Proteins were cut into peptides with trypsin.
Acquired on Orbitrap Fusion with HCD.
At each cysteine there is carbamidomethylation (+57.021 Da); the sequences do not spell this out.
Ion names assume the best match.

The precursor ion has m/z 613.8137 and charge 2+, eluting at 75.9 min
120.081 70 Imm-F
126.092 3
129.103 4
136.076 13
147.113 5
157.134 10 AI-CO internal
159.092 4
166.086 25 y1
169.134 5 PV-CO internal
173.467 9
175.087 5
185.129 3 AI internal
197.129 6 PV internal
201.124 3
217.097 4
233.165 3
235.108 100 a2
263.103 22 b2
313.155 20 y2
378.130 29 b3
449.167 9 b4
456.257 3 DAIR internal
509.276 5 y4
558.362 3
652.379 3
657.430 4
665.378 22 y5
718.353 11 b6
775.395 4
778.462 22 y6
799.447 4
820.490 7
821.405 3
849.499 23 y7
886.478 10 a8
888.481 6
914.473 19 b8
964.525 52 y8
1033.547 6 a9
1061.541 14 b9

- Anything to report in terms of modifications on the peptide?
  No, none.

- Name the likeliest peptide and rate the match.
  DFDAIRPVFF
Match confidence: 99%

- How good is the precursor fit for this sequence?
  The error is -0.3 ppm, given a calculated m/z of 613.8139.